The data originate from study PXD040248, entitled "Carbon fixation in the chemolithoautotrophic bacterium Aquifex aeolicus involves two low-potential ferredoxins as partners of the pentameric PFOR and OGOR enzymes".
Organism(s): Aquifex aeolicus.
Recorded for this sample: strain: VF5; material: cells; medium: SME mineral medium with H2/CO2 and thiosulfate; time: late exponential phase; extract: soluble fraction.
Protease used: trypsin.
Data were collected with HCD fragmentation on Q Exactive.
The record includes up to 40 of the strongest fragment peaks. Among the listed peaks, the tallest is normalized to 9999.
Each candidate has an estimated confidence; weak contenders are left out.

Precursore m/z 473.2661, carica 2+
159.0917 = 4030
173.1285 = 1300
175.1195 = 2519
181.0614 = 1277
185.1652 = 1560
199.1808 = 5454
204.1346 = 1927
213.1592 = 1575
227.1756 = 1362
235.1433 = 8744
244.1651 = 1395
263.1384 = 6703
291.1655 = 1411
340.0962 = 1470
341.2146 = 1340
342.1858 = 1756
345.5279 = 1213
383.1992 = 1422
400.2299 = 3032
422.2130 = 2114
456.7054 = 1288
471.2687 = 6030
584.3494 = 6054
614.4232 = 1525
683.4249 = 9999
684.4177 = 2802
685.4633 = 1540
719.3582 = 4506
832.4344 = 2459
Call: ILADLESGK
Est. probability: 95%
Mods: none | Precursor mass error: -0.2 ppm | Backbone bonds with an ion: 4 of 8 | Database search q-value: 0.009 | Protein: Uncharacterized protein aq_493 (aq_493, O66783) | Protein positions: 101-109 | Precursor neutral mass: 944.518 Da | Order taken from the database: A3-E6, G8-K9
Interpreted peaks:
159.0917 = 4030 none
173.1285 = 1300 none
175.1195 = 2519 none
181.0614 = 1277 none
185.1652 = 1560 none
199.1808 = 5454 a2
204.1346 = 1927 y2
213.1592 = 1575 none
227.1756 = 1362 b2
235.1433 = 8744 none
244.1651 = 1395 none
263.1384 = 6703 none
291.1655 = 1411 y3
340.0962 = 1470 none
341.2146 = 1340 none
342.1858 = 1756 none
345.5279 = 1213 none
383.1992 = 1422 none
400.2299 = 3032 none
422.2130 = 2114 none
456.7054 = 1288 none
471.2687 = 6030 none
584.3494 = 6054 none
614.4232 = 1525 none
683.4249 = 9999 none
684.4177 = 2802 none
685.4633 = 1540 none
719.3582 = 4506 y7
832.4344 = 2459 y8
Likely also present: YVVIAPGAR [z=2] - 175.1195 [y1]; 263.1384 [b2]; 400.2299 [y4]; 471.2687 [y5]; 584.3494 [y6]; 683.4249 [y7]